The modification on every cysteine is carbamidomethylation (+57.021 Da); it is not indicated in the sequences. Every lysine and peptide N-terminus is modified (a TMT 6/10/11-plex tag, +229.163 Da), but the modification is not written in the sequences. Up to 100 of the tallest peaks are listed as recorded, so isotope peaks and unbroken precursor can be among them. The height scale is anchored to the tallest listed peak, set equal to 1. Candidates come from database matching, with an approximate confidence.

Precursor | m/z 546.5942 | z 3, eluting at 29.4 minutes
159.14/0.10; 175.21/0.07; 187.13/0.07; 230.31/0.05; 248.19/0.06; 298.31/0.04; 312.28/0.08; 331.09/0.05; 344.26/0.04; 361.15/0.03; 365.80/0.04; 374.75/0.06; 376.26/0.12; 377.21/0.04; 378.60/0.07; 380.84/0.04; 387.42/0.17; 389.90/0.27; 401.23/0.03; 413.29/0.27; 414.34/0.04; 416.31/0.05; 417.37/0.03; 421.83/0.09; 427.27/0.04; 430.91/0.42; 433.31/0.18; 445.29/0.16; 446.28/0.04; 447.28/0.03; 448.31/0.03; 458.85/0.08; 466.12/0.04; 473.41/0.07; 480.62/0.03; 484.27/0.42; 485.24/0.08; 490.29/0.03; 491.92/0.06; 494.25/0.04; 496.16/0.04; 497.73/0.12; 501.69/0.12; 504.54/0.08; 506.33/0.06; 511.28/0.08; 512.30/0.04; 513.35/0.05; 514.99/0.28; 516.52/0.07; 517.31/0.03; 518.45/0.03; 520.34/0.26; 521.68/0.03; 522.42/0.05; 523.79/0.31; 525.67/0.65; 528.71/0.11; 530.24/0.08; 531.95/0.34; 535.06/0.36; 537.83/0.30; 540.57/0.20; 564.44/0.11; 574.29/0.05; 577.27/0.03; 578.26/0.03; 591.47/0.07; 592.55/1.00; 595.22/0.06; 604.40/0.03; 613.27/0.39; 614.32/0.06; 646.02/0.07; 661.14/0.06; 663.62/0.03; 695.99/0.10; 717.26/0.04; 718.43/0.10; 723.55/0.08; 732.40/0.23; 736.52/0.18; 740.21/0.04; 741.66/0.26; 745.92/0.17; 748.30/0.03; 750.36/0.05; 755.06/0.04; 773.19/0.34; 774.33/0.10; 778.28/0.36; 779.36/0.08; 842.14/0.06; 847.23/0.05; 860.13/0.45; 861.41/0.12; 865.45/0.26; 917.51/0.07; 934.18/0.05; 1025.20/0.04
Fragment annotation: 159.14 = Imm-W, 175.21 = y1, 312.28 = y2, 344.26 = b2, 387.42 = y6 2+, 389.90 = b5 2+, 413.29 = y3, 414.34 = y3 M+1, 421.83 = y7-H2O 2+, 427.27 = b3-H2O, 430.91 = y7 2+, 433.31 = b6 2+, 445.29 = b3, 446.28 = b3 M+1, 484.27 = y4, 485.24 = y4 M+1, 523.79 = y8 2+, 540.57 = prec-H2O 3+, 564.44 = a4, 592.55 = b4, 613.27 = y5, 614.32 = y5 M+1, 732.40 = b11 2+, 773.19 = y6, 774.33 = y6 M+1, 778.28 = b5, 779.36 = b5 M+1, 860.13 = y7, 865.45 = b6
Candidate peptides:
* GGTFWSCEATHR (confidence 99%)
PTMs: only the fixed ones
Molecular formula: C68[13C]4H105N20[15N]O21S
Calculated mass: 1636.7619 Da
Intensity explained: 50%
Protein: Phosphatidylinositol N-acetylglucosaminyltransferase subunit Q (PIGQ, Q9BRB3)
Location: 101-112
Neutral mass: 1636.761 Da
Order not fixed by the main ion series: G1-G2

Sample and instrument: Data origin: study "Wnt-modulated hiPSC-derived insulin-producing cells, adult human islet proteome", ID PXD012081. The sample was sourced from Homo sapiens. Experimental condition: run type: fraction series; material: hiPSC-derived pancreatic endocrine cells and adult pancreatic islets (mixed in TMT pool); extract: basic pH reversed-phase peptide fraction. Enzyme used for proteolysis: trypsin. The spectra come from Orbitrap Fusion, and fragmentation was by CID. The fragment scans are low resolution (about ±0.5 m/z).